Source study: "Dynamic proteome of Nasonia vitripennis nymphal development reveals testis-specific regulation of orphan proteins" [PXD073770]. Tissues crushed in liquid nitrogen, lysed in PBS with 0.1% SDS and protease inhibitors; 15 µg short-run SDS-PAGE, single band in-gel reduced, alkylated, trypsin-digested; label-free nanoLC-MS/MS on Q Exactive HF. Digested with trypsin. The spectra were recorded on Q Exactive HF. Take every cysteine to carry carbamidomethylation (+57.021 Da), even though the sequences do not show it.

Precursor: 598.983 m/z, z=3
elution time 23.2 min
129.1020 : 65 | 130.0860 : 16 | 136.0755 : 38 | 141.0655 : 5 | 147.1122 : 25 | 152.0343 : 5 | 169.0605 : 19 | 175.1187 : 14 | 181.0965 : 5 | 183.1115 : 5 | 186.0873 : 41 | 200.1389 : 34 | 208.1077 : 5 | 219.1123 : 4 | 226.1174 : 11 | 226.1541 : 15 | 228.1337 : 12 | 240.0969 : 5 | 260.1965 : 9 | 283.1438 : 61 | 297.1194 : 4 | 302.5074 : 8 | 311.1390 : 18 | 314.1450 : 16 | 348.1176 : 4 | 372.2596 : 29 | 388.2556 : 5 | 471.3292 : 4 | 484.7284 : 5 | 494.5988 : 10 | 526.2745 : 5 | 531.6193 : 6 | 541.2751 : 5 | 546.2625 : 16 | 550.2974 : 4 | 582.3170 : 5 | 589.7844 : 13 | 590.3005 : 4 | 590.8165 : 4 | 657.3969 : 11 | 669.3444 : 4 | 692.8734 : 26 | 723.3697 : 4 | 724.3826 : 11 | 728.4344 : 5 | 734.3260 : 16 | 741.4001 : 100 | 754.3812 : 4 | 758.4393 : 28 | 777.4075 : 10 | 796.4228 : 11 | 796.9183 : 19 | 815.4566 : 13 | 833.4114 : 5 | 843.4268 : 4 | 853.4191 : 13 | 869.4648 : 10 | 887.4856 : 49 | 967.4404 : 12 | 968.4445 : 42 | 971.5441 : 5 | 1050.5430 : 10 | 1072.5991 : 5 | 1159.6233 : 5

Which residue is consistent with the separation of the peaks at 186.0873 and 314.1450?
Difference 128.0577, in line with glutamine (Q) (residue mass 128.0586).

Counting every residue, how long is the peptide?
17 residues.

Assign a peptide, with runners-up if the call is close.
- GQQPPQSTGVSPKDQLK: confident

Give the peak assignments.
y1 +K: 147.1122
y2 +L: 260.1965
y3 +Q: 388.2556
y6 +PKD: 728.4344
y7 +S: 815.4566
y9 +GV: 971.5441
y10 +T: 1072.5991
y11 +S: 1159.6233
y13²⁺ +PQ: 692.8734
y14²⁺ +P: 741.4001
y14³⁺: 494.5988
y16²⁺ +QQ: 869.4648
b2 +GQ: 186.0873
b3 +Q: 314.1450
y1-H2O: 129.1020
y1-NH3: 130.0860
y15-H2O²⁺: 796.4228
y15-NH3²⁺: 796.9183
b2-NH3: 169.0605
b3-NH3: 297.1194